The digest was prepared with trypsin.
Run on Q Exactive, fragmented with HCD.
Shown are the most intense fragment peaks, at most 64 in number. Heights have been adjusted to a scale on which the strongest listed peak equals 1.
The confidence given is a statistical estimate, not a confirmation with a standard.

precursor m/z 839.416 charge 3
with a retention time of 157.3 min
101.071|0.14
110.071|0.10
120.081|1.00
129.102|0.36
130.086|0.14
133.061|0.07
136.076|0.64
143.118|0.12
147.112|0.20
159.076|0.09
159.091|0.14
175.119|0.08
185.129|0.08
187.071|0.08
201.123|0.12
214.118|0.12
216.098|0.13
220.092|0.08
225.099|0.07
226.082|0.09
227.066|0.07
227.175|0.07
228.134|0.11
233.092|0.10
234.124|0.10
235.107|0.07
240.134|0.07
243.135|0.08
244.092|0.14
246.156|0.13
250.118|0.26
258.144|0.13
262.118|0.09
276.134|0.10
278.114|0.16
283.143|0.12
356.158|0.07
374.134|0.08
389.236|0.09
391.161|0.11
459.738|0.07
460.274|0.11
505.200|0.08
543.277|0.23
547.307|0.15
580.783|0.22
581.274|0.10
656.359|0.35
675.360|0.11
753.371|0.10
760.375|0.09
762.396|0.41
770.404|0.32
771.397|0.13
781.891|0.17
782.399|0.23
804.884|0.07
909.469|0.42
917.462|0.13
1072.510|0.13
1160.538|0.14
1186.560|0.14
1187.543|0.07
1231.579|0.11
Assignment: KGDELLNFQDAVNYFSQSALEK
P(correct): 99%
Next best: none close
Observed mass: 2515.226 Da; Order not fixed by the main ion series: K1-L5, Q9-D10, L20-E21
Annotated peaks:
101.071|0.14 immonium Q
110.071|0.10 none
120.081|1.00 immonium F
129.102|0.36 y1-H2O
130.086|0.14 y1-NH3
133.061|0.07 none
136.076|0.64 immonium Y
143.118|0.12 none
147.112|0.20 y1
159.076|0.09 internal-SA
159.091|0.14 none
175.119|0.08 none
185.129|0.08 internal-AL
187.071|0.08 internal-DA
201.123|0.12 none
214.118|0.12 internal-VN
216.098|0.13 internal-SQ
220.092|0.08 none
225.099|0.07 none
226.082|0.09 none
227.066|0.07 none
227.175|0.07 internal-LL
228.134|0.11 internal-LN
233.092|0.10 none
234.124|0.10 internal-NF-CO
235.107|0.07 internal-FS
240.134|0.07 none
243.135|0.08 internal-EL
244.092|0.14 internal-QD
246.156|0.13 none
250.118|0.26 internal-NY-CO
258.144|0.13 y2-H2O
262.118|0.09 internal-NF
276.134|0.10 internal-FQ
278.114|0.16 internal-NY
283.143|0.12 b3-H2O
356.158|0.07 none
374.134|0.08 none
389.236|0.09 y3
391.161|0.11 internal-FQD
459.738|0.07 none
460.274|0.11 y4
505.200|0.08 internal-NFQD
543.277|0.23 b5
547.307|0.15 y5
580.783|0.22 b10^2+
581.274|0.10 none
656.359|0.35 b6
675.360|0.11 y6
753.371|0.10 b7-NH3
760.375|0.09 none
762.396|0.41 y7
770.404|0.32 b7
771.397|0.13 none
781.891|0.17 none
782.399|0.23 none
804.884|0.07 none
909.469|0.42 y8
917.462|0.13 b8
1072.510|0.13 y9
1160.538|0.14 b10
1186.560|0.14 y10
1187.543|0.07 none
1231.579|0.11 b11